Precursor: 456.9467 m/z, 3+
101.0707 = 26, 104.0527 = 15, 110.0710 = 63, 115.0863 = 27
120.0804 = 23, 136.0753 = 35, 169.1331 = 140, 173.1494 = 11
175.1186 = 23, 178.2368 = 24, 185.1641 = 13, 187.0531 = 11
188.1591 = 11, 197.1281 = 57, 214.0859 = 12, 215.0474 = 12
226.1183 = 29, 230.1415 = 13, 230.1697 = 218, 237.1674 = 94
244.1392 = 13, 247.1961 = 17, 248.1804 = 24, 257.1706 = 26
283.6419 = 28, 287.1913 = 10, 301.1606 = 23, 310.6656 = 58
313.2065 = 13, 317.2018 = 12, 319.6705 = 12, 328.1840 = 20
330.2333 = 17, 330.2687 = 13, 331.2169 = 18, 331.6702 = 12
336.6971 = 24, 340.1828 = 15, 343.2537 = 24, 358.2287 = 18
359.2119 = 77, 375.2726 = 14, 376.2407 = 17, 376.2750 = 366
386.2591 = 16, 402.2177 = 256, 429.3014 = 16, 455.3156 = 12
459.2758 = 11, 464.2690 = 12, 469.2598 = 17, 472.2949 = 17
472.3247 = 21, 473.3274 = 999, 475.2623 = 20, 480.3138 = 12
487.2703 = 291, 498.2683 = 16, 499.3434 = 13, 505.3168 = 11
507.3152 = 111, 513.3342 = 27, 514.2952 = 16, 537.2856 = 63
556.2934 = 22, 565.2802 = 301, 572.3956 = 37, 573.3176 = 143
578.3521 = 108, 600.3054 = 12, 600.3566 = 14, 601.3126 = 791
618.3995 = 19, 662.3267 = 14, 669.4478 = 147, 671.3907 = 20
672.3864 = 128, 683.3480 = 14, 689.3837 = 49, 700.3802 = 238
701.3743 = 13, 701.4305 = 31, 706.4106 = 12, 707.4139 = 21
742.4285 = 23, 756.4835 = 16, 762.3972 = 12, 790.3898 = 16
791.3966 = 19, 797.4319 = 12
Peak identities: imm. Q at 101.0707; VP-CO internal at 169.1331; VP internal at 197.1281; whole tag at 230.1697; y2++ at 237.1674; a1 at 331.2169; b1 at 359.2119; y1 at 376.2750; y2-H2O at 455.3156; a2 at 459.2758; b2-H2O at 469.2598; y2 at 473.3274; b2 at 487.2703; y3 at 572.3956; a3 at 573.3176; b3 at 601.3126; y4 at 669.4478; a4 at 672.3864; b4-NH3 at 683.3480; b4 at 700.3802; b5 at 797.4319
Proposed sequence: [TMT6plex]-EQNVPVPK[TMT6plex] (confident)
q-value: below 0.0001
Protein's organism: Felis catus
Precursor neutral mass: 1367.818 Da

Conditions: organism=Felis catus. Experimental condition: material: kidney cortex. Enzyme: trypsin. The measurements were made on Orbitrap Fusion Lumos.